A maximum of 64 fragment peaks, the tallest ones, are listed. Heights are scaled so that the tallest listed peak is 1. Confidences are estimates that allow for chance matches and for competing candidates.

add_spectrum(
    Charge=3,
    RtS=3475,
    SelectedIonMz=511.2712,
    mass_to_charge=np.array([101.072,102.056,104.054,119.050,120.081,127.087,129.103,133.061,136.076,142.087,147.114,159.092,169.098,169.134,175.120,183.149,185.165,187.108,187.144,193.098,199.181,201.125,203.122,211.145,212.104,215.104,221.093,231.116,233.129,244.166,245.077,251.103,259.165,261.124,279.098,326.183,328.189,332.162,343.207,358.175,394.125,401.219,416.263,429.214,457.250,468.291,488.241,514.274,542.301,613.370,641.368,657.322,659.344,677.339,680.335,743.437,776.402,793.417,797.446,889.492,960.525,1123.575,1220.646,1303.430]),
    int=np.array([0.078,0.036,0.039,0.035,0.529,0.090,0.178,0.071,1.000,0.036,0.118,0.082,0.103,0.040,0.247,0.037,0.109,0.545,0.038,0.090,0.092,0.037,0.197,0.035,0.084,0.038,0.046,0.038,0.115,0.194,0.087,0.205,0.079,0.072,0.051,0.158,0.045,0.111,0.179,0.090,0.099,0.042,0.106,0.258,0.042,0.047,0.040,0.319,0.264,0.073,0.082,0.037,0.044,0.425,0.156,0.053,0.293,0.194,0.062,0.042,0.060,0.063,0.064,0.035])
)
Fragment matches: 136.08 [Imm-Y] | 169.10 [int(PA)] | 175.12 [y1] | 187.11 [a2] | 193.10 [int(YG-CO)] | 212.10 [int(NP)] | 215.10 [b2] | 221.09 [int(YG)] | 233.13 [int(PY-CO)] | 261.12 [int(PY)] | 326.18 [y3-NH3] | 332.16 [int(PYA)] | 343.21 [y3] | 358.18 [int(PPY)] | 429.21 [int(PPYA)] | 457.25 [y4] | 514.27 [y5] | 542.30 [int(PPYAL)] | 641.37 [int(PPYALV)] | 659.34 [y12 2+] | 677.34 [y6] | 776.40 [y7] | 889.49 [y8] | 960.53 [y9] | 1123.58 [y10] | 1220.65 [y11]
Assignment: DVPPYALVYGNPAR, probability 0.99
Modifications: none | Calculated monoisotopic mass: 1530.7831 Da | Precursor error: +5.7 ppm | Bond coverage: 11 of 13 | Measured neutral mass: 1530.792 Da | Stretches of unproven order: D1-V2, P12-A13

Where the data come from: The sample: organism: Treponema sp. T19; material: cell pellet. Digest: trypsin. Instrument for these spectra: Q Exactive.